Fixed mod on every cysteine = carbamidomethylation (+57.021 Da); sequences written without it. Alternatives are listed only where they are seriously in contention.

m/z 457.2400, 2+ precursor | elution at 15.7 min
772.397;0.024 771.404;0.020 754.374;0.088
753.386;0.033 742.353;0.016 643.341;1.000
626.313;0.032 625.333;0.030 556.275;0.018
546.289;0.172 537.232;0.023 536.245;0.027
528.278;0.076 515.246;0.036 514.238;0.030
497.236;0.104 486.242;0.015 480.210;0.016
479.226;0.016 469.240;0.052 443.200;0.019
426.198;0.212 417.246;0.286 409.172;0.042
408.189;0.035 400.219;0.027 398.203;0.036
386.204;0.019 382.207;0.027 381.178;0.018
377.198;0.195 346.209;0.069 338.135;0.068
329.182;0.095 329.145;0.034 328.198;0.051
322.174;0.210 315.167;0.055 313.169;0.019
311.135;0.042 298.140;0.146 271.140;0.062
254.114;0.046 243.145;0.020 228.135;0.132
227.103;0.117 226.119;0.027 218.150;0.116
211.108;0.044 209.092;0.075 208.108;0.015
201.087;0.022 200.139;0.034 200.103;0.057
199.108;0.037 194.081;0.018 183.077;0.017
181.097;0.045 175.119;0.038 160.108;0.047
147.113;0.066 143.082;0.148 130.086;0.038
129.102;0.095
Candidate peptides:
#1 [Carbamyl]-VQPEAQAK | near certain, 99%
Mods: carbamylation on the N-terminus
Molecular formula: C38H64N12O14
Error: -1.1 ppm
Intensity explained: 83%
Bonds covered: 7 of 7
Source protein: Proteasome activator complex subunit 1 (PSME1, Q06323)
Location: 6-13
Protein's organism: Homo sapiens
Residues the ladder does not order: none
Identified fragments:
129.102,y1-H2O
130.086,y1-NH3
143.082,b1
147.113,y1
183.077,int(EA-H2O)
199.108,int(PE-CO)
200.103,int(AQ)
200.139,y2-H2O
201.087,int(EA)
209.092,int(PE-H2O)
218.150,y2
226.119,int(QP)
227.103,int(PE)
243.145,a2
254.114,b2-NH3
271.140,b2
298.140,int(PEA)
311.135,int(EAQ-H2O)
313.169,y6-H2O^2+
322.174,y6^2+
328.198,y3-H2O
329.145,int(EAQ)
329.182,y3-NH3
346.209,y3
377.198,y7-H2O^2+
386.204,y7^2+
400.219,y4-NH3
417.246,y4
426.198,int(QPEA)
469.240,a4
479.226,b4-H2O
480.210,b4-NH3
497.236,b4
528.278,y5-H2O
546.289,y5
625.333,y6-H2O
626.313,y6-NH3
643.341,y6
753.386,y7-H2O
754.374,y7-NH3
771.404,y7

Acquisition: Sampled organism(s): Homo sapiens. Experimental condition: clinical group: histologically normal; time: adult; material: CD4+ T cells; extract: basic reversed-phase peptide fractionation; method: basic reversed-phase fractionation, LTQ Orbitrap Elite; fraction: 02. Digest: trypsin. Which fragmentation method? HCD.